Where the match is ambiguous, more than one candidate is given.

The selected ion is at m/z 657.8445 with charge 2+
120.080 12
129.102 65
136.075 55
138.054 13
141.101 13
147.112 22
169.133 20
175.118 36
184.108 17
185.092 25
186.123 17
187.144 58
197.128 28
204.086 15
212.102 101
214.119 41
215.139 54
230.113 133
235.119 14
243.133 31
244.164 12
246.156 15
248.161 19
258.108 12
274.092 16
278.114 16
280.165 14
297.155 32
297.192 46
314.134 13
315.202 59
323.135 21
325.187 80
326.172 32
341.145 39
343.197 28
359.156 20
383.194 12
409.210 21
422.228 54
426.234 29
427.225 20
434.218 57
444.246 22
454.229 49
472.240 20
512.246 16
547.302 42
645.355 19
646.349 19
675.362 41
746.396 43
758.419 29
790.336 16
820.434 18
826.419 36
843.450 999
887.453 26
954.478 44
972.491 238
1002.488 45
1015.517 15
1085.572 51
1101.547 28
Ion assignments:
y8	843.45
y9	972.49
b3	230.11
b3-H2O	212.10
b4-H2O	325.19
a4	315.20
int TL-CO	187.14
y4	434.22
int TL	215.14
y8++	422.23
y10	1085.57
b5-H2O	454.23
y9-H2O	954.48
y7	746.40
y5	547.30
y6	675.36
y1	175.12
y8-NH3	826.42
int PAQ	297.16
int LE	243.13
int TL-H2O	197.13
b4	343.20
a5	444.25
b5	472.24
y2	246.16
Candidate: GATLEPAQLGMAR [near certain, 99%]
Monoisotopic mass: 1313.6762 Da
Backbone bonds with an ion: 9 of 12
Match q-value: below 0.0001
Protein match: Tapasin-related protein (TAPBPL, Q9BX59)
Position in protein: 252-264
Taxon: Homo sapiens
Observed mass: 1313.674 Da
Order not shown by the fragments: G1-T3, G10-M11

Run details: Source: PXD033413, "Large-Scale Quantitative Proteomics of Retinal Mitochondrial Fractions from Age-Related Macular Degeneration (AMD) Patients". In terms of species, the sample is from Homo sapiens. Sample details: material: retinal pigment epithelium, organelle-enriched fraction; clinical group: no AMD (Minnesota Grading System stage 1). Digestion of the proteins employed trypsin. Spectrometer: Orbitrap Fusion Lumos.